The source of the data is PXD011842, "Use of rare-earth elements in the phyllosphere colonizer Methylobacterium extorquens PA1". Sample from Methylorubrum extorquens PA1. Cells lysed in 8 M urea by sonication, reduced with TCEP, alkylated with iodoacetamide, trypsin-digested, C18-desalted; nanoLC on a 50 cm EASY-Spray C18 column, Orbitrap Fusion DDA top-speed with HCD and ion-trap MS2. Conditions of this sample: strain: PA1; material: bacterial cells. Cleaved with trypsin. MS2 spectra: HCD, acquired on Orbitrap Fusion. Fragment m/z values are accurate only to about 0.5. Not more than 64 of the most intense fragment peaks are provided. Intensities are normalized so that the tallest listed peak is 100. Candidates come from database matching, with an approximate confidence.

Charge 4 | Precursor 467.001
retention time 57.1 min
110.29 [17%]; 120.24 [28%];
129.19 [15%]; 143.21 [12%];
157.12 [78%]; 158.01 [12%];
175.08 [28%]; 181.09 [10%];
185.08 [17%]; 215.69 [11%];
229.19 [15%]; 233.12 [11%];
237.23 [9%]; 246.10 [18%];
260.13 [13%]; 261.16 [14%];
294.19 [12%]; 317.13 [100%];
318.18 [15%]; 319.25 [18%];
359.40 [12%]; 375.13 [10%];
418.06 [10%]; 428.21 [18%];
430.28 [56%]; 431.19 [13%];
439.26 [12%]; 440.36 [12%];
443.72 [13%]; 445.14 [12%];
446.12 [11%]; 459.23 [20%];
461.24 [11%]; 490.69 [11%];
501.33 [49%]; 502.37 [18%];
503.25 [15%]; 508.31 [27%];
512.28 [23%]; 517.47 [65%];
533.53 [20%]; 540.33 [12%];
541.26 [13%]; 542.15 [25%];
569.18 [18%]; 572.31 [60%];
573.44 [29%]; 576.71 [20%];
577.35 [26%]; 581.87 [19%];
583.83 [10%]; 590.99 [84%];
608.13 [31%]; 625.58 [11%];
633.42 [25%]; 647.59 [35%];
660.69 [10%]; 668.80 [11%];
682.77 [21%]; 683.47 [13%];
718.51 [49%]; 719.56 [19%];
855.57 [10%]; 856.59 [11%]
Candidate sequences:
- VGFAHPGHTEFLAALAAR	99%
Modifications: none | Theoretical neutral mass: 1863.9744 Da | Bond coverage: 11 of 17 | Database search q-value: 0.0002 | Protein match: 4-hydroxythreonine-4-phosphate dehydrogenase (pdxA, A9VXC3) | Position in protein: 134-151 | Observed mass: 1863.975 Da | Order not fixed by the main ion series: V1-G2, F3-A4, P6-E10
Peaks accounted for: y1 at 175.08 | y2 at 246.10 | y3 at 317.13 | y4 at 430.28 | y4(2+) at 215.69 | y5 at 501.33 | y6 at 572.31 | b2 at 157.12 | b4 at 375.13 | b5 at 512.28 | b10(2+) at 517.47 | b11(2+) at 590.99 | b12(2+) at 647.59 | b13(2+) at 682.77 | b14(2+) at 718.51 | y4 13C at 431.19 | y5 13C at 502.37 | y6 13C at 573.44